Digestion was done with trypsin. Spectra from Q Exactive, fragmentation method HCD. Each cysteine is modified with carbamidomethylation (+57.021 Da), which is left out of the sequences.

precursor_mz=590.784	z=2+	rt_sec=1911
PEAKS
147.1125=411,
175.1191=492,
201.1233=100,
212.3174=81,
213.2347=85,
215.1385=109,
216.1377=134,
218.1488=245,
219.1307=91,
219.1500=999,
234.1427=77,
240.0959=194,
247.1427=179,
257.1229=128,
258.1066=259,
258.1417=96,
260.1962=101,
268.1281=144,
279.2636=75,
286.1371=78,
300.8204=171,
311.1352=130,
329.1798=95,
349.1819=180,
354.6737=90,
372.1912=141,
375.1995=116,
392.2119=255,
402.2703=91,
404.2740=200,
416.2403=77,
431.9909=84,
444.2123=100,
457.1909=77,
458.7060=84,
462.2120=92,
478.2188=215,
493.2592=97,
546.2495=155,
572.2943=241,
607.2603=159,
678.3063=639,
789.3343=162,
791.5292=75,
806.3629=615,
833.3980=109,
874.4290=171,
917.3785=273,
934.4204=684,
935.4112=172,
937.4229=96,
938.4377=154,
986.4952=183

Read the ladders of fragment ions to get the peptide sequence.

The precursor m/z of 590.784 at charge 2+ translates to a neutral mass of 1179.553 Da.

y ions, from the C-terminus, starting at water plus a proton (19.018):
y1 175.1191: +156.1013 = R
y3 349.1819: +174.0628 = a gap consistent with S + S
y4 478.2188: +129.0369 = E
y5 607.2603: +129.0415 = E
y6 678.3063: +71.0460 = A
y7 806.3629: +128.0566 = Q
y8 934.4204: +128.0575 = Q
Gap between the last y ion and the whole peptide (MH+): 246.14 = a gap that may be F + V (this step gives no order)

b-ion series, N-terminus onward, starting at 1.007 (a proton):
b2 247.1427: +246.1354 = a gap that may be F + V (this step gives no order)
b3 375.1995: +128.0568 = Q

So far the sequence reads [246.1354]QQAEE[174.0628]R, with masses in place of the unread parts.

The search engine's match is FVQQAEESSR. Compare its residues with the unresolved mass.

246.1354: FV, 246.137 by calculation
174.0628: SS, 174.064 by calculation
Calculated mass 1179.552 Da; observed 1179.553 Da.

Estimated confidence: 99%
Marked peaks: 219.1500 is a2 | 934.4204 is y8 | 678.3063 is y6 | 806.3629 is y7 | 175.1191 is y1 | 917.3785 is y8-17 | 478.2188 is y4 | 349.1819 is y3 | 247.1427 is b2 | 789.3343 is y7-17 | 607.2603 is y5 | 257.1229 is int(QQ) | 375.1995 is b3 | 458.7060 is y8-18^2